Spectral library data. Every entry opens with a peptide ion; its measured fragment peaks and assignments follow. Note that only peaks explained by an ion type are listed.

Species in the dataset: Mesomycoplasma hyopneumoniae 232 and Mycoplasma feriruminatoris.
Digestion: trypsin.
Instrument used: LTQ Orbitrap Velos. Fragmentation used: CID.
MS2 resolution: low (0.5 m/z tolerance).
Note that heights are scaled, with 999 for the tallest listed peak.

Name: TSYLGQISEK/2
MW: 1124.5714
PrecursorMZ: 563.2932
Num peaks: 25
189.02 55 b2
334.12 247 b3-H2O
352.11 174 b3
353.13 20 b3 M+1
363.20 133 y3
364.17 22 y3 M+1
437.25 67 a4
447.21 44 b4-H2O
465.26 148 b4
466.30 21 b4 M+1
469.38 380 y8 2+
476.30 71 y4
477.41 30 y4 M+1
512.84 35 y9 2+
604.35 65 y5
605.39 24 y5 M+1
632.32 22 b6-H2O
661.41 999 y6
662.38 259 y6 M+1
763.42 46 b7
764.55 23 b7 M+1
774.47 401 y7
775.48 123 y7 M+1
937.52 300 y8
938.49 129 y8 M+1
ID confidence: 0.99

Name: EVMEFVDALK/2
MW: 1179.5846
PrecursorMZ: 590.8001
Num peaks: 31
201.11 51 a2
211.08 27 b2-H2O
229.07 47 b2
260.20 23 y2
331.33 35 y3
342.13 240 b3-H2O
446.26 431 y4
447.24 67 y4 M+1
467.98 125 y8-H2O 2+
471.18 196 b4-H2O
472.24 39 b4-H2O M+1
476.86 372 y8 2+
489.20 22 b4
545.34 448 y5
546.36 113 y5 M+1
618.25 178 b5-H2O
619.31 40 b5-H2O M+1
636.31 17 b5
692.39 999 y6
693.41 269 y6 M+1
717.29 106 b6-H2O
735.42 21 b6
803.47 39 y7-H2O
821.48 355 y7
822.45 106 y7 M+1
903.41 52 b8-H2O
904.37 22 b8-H2O M+1
952.48 277 y8
953.51 101 y8 M+1
1016.63 30 b9-H2O
1017.57 13 b9-H2O M+1
ID confidence: 0.99

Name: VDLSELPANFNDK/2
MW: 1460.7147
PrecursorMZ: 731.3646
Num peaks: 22
397.27 24 b4-H2O
523.21 33 y4
524.36 14 y4 M+1
526.33 79 b5-H2O
544.33 64 b5
624.51 40 y11 2+
629.38 35 a6
637.34 31 y5
639.21 102 b6-H2O
640.18 21 b6-H2O M+1
657.30 173 b6
658.33 41 b6 M+1
788.39 31 y7-NH3
789.41 13 y7-NH3 M+1
805.36 999 y7
806.36 350 y7 M+1
918.46 189 y8
919.51 75 y8 M+1
1047.56 50 y9
1048.56 29 y9 M+1
1134.54 65 y10
1135.55 37 y10 M+1
ID confidence: 0.99

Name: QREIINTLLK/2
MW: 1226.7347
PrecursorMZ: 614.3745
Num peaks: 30
260.17 354 y2
373.37 130 y3
414.35 225 b3
428.35 335 b7 2+
474.42 134 y4
510.33 94 b4-NH3
527.38 149 b4
588.39 276 y5
640.41 291 b5
641.49 95 b5 M+1
701.53 166 y6
736.51 104 b6-H2O
737.49 123 b6-NH3
754.56 227 b6
755.55 86 b6 M+1
837.49 444 b7-H2O
855.56 659 b7
856.59 248 b7 M+1
940.61 147 a8
943.64 205 y8
950.60 426 b8-H2O
951.61 441 b8-NH3
952.63 98 b8-NH3 M+1
968.62 999 b8
969.63 545 b8 M+1
1053.74 123 a9
1063.65 353 b9-H2O
1081.69 670 b9
1082.66 452 b9 M+1
1099.75 120 y9
ID confidence: 0.99